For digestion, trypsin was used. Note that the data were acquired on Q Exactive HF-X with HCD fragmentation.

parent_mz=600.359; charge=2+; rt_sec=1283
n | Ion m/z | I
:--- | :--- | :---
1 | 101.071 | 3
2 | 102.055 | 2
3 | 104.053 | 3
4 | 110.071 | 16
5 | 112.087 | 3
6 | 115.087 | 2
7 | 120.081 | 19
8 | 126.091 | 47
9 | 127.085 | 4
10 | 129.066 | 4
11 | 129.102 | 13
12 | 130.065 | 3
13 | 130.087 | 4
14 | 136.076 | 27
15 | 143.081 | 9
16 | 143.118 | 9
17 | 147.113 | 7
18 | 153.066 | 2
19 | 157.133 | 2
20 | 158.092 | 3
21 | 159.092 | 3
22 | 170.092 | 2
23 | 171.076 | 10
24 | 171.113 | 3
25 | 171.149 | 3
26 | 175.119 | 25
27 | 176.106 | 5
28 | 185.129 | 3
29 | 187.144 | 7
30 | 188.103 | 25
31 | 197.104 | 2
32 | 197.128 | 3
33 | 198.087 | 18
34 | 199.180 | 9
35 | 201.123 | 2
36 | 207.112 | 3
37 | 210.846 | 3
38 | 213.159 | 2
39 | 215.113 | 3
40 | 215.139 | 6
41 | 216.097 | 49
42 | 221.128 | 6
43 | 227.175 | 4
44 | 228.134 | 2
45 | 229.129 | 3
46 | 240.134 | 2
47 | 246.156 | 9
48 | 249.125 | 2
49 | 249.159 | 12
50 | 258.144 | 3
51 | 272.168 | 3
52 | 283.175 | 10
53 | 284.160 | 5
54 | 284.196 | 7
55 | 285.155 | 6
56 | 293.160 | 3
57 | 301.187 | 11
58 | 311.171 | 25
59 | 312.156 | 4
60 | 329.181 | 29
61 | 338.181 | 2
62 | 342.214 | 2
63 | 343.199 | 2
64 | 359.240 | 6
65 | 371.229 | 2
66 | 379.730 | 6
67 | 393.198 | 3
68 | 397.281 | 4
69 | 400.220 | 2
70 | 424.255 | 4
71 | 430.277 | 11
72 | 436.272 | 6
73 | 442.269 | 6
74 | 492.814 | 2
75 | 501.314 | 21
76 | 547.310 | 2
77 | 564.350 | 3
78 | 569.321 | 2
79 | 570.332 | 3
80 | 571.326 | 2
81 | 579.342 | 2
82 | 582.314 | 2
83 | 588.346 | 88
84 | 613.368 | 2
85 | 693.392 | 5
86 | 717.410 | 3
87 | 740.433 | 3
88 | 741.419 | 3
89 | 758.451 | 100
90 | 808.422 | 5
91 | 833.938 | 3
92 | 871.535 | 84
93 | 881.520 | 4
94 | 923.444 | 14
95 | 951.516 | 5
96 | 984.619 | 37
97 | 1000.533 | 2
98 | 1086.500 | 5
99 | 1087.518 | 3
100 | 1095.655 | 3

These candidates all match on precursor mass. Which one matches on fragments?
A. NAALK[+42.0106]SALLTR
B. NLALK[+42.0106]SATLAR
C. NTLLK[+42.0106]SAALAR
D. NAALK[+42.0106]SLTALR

(C)

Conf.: confident
Peak labels:
- 112.087: immonium R-NH3
- 115.087: internal AA-CO
- 126.091: immonium K(ac)-NH3
- 143.081: internal AA
- 143.118: immonium K(ac)
- 157.133: internal AL-CO
- 158.092: y1-NH3
- 175.119: y1
- 185.129: internal AL
- 187.144: internal TL-CO
- 188.103: a2
- 197.128: internal TL-H2O
- 198.087: b2-H2O
- 199.180: internal LL-CO
- 215.139: internal TL
- 216.097: b2
- 227.175: internal LL
- 229.129: y2-NH3
- 240.134: internal K[+42.0106]S-H2O
- 246.156: y2
- 258.144: internal K[+42.0106]S
- 284.196: internal LK[+42.0106]
- 301.187: a3
- 311.171: b3-H2O
- 312.156: b3-NH3
- 329.181: b3
- 342.214: y3-NH3
- 343.199: internal SAAL
- 359.240: y3
- 371.229: internal LK[+42.0106]S
- 379.730: y7^2+
- 397.281: internal LLK[+42.0106]
- 400.220: internal K[+42.0106]SAA
- 424.255: b4-H2O
- 430.277: y4
- 436.272: y8^2+
- 442.269: b4
- 492.814: y9^2+
- 501.314: y5
- 570.332: y6-H2O
- 588.346: y6
- 741.419: y7-NH3
- 758.451: y7
- 871.535: y8
- 984.619: y9